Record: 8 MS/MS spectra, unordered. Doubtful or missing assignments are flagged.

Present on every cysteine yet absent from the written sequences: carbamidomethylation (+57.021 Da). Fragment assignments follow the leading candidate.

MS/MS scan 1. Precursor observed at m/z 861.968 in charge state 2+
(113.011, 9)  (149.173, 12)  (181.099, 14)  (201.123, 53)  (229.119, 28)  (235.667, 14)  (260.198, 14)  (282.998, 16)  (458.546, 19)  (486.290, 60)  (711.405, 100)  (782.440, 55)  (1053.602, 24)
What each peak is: a2 = 201.123 | b2 = 229.119 | y2 = 260.198 | y4 = 486.290 | y6 = 711.405 | y7 = 782.440 | y10 = 1053.602
Potential peptides:
  EVLGAAETAVAPQPELK, 0.90
Chemical formula: C76H127N19O26; Protein: Methyl-accepting chemotaxis sensory transducer (Synpcc7942_1015, Q31PH4); Position in protein: 296-312; Precursor neutral mass: 1721.921 Da; Order not shown by the fragments: E1-V2, L3-E7, T8-V10, P12-Q13, P14-E15, L16-K17

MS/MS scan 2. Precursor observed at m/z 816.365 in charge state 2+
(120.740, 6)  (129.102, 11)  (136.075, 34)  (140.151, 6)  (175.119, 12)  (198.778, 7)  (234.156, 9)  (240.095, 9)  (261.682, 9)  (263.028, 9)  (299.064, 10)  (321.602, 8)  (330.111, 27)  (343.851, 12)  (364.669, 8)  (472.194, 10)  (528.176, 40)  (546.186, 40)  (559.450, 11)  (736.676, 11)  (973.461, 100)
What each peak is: y1 = 175.119 | b3 = 330.111 | b5-H2O = 528.176 | b5 = 546.186 | y9 = 973.461
Potential peptides:
  [Gln->pyro-Glu]-QAM[Oxidation]DTLPVDEATADR, 0.90
Chemical formula: C66H106N18O28S; Protein: heme oxygenase (biliverdin-producing) (Synpcc7942_1858, Q9Z3G6); Position in protein: 173-187; Precursor neutral mass: 1630.715 Da; Order not shown by the fragments: Q1-M3, D4-T5, P7-D14

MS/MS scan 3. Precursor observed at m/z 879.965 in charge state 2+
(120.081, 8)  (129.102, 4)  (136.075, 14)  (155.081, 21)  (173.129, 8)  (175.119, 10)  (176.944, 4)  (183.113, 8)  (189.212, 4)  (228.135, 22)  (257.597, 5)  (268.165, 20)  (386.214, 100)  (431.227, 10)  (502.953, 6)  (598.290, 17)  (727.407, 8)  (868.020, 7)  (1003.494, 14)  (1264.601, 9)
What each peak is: immonium F = 120.081 | immonium Y = 136.075 | int(PG) = 155.081 | y1 = 175.119 | b2 = 228.135 | int(PGL) = 268.165 | y3 = 386.214 | int(PGLY) = 431.227 | y5 = 598.290
Potential peptides:
  INPGLYVFEKPDPNR, 0.90
Chemical formula: C81H123N21O23; Protein: 4-hydroxy-3-methylbut-2-en-1-yl diphosphate synthase (ferredoxin) (ispG, Q31QC4); Position in protein: 123-137; Precursor neutral mass: 1757.915 Da; Order not shown by the fragments: I1-N2, P3-K10, P11-D12, P13-N14

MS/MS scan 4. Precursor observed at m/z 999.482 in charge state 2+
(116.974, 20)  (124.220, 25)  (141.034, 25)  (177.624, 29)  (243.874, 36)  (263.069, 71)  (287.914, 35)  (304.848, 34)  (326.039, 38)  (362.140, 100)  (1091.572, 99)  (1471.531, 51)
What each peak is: b2 = 263.069 | b3 = 362.140 | y10 = 1091.572
Potential peptides:
  M[Oxidation]DVTTM[Oxidation]PVPVEVTNAYAK, 0.60
  anything else, 0.40
Precursor neutral mass: 1996.949 Da

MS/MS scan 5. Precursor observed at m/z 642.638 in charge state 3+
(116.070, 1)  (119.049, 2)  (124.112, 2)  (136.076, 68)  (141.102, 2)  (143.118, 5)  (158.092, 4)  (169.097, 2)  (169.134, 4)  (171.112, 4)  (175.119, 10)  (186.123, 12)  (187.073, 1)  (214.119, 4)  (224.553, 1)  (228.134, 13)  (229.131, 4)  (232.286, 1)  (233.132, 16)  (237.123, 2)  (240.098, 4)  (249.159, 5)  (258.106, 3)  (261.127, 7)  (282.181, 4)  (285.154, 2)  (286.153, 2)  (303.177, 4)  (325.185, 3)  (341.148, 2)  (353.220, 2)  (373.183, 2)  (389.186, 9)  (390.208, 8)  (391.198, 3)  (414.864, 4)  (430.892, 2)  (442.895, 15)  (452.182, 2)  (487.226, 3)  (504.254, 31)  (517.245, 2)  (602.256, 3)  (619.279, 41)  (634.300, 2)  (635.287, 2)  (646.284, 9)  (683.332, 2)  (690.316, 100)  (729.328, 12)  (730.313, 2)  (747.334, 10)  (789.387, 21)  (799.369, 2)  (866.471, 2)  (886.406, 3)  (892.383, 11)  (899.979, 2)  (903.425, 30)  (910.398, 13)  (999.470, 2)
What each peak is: immonium Y = 136.076 | int(VA-CO) = 143.118 | y1-NH3 = 158.092 | int(VA) = 171.112 | y1 = 175.119 | int(NV-CO) = 186.123 | int(AD) = 187.073 | int(NV) = 214.119 | int(LN) = 228.134 | y2-NH3 = 229.131 | a2 = 233.132 | b2 = 261.127 | int(NVA) = 285.154 | y3-NH3 = 286.153 | y3 = 303.177 | b3-CH4SO = 325.185 | y4-NH3 = 373.183 | b3 = 389.186 | y4 = 390.208 | int(YLN) = 391.198 | y5-NH3 = 487.226 | y5 = 504.254 | b4 = 517.245 | y6-NH3 = 602.256 | y6 = 619.279 | b5 = 646.284 | b6-CH4SO = 683.332 | y7 = 690.316 | b6-H2O = 729.328 | b6-NH3 = 730.313 | b6 = 747.334 | y8 = 789.387 | y9-NH3 = 886.406 | b7-H2O = 892.383 | y9 = 903.425 | b7 = 910.398 | y10-NH3 = 999.470
Potential peptides:
  M[Oxidation]IQQETYLNVADNSGAR, 0.99
Chemical formula: C79H128N24O30S; Protein: Large ribosomal subunit protein uL14 (rplN, Q31L17); Position in protein: 1-17; Precursor neutral mass: 1924.892 Da; Order not shown by the fragments: M1-I2, G15-A16

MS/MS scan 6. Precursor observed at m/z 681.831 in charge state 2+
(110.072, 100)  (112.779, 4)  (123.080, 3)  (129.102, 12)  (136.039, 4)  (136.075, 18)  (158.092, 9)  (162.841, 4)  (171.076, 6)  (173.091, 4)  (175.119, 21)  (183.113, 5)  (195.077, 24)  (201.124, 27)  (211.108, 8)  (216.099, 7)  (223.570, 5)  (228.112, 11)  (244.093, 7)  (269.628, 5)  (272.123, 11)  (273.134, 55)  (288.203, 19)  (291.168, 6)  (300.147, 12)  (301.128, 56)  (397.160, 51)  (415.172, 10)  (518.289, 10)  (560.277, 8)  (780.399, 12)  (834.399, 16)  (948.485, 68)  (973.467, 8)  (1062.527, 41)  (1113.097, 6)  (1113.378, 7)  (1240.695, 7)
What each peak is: immonium H = 110.072 | immonium Y = 136.075 | y1-NH3 = 158.092 | int(AT) = 173.091 | y1 = 175.119 | a2 = 273.134 | b2 = 301.128 | b3-H2O = 397.160 | b3 = 415.172 | y8 = 780.399 | y9-NH3 = 834.399 | y10 = 948.485 | y11 = 1062.527
Potential peptides:
  HYNPAGATGYGVR, 0.90
Chemical formula: C60H87N19O18; Precursor neutral mass: 1361.647 Da; Order not shown by the fragments: H1-Y2, P4-A5, G6-V12

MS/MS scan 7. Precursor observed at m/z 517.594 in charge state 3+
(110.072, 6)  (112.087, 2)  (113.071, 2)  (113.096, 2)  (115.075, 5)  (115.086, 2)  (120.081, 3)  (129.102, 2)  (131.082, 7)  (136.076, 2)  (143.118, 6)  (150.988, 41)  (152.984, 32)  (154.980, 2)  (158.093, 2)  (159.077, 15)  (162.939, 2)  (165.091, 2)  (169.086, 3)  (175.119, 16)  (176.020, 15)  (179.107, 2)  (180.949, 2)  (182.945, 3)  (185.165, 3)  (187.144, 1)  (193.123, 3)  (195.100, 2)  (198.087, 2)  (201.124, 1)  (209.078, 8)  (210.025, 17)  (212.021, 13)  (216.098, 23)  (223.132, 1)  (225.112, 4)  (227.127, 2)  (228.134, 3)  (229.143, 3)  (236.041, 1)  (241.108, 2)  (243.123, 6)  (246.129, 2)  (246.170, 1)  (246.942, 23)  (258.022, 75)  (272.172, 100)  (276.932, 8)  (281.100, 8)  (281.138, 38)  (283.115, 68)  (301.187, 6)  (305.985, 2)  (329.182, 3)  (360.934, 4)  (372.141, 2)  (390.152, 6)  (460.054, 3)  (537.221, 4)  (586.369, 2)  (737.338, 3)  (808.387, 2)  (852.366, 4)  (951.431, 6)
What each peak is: immonium H = 110.072 | immonium R-NH3 = 112.087 | immonium F = 120.081 | a2 = 131.082 | y1-NH3 = 158.093 | b2 = 159.077 | y1 = 175.119 | b3-H2O = 198.087 | b3 = 216.098 | int(GGL) = 228.134 | y2 = 272.172 | a4 = 301.187 | b4 = 329.182 | int(HHD) = 390.152 | int(FHHD) = 537.221 | y6 = 808.387
Potential peptides:
  TGGLVDTVFHHDPR, 0.90
Chemical formula: C68H103N21O21; Precursor neutral mass: 1549.760 Da; Order not shown by the fragments: T1-G2, V5-V8, F9-D12

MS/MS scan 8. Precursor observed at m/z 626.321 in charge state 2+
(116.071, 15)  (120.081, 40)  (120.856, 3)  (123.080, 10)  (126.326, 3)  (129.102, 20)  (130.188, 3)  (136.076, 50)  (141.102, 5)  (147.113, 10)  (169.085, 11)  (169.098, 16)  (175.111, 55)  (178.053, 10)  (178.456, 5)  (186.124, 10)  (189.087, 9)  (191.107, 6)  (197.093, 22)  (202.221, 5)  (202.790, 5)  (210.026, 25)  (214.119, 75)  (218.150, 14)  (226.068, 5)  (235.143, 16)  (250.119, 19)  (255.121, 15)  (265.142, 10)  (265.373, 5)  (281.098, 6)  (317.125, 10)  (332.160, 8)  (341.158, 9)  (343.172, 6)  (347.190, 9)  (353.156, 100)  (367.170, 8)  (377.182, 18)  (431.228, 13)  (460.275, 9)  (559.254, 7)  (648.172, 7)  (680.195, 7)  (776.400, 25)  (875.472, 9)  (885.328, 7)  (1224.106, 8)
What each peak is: y1-H2O = 129.102 | immonium Y = 136.076 | y1 = 147.113 | a2 = 186.124 | b2-NH3 = 197.093 | b2 = 214.119 | y2 = 218.150 | y3 = 347.190 | b3 = 377.182 | y4 = 460.275 | y7 = 776.400 | y8 = 875.472
Potential peptides:
  VNYVNAMIEAK, 0.99
Chemical formula: C55H90N14O17S; Protein: D-3-phosphoglycerate dehydrogenase (Synpcc7942_1501, Q31N38); Position in protein: 400-410; Precursor neutral mass: 1250.627 Da; Order not shown by the fragments: V1-N2, N5-M7

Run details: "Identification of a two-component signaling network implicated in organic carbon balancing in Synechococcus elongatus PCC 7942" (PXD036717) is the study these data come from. organism=Synechococcus elongatus PCC 7942 = FACHB-805. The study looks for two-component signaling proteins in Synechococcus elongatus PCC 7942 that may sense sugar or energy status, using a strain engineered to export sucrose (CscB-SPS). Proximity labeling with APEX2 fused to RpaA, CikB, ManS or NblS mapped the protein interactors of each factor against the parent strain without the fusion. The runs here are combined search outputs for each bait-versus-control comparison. The digest was prepared with trypsin. Instrument = Q Exactive. Processing: isotope clusters collapsed and converted to charge 1; other peaks left as measured.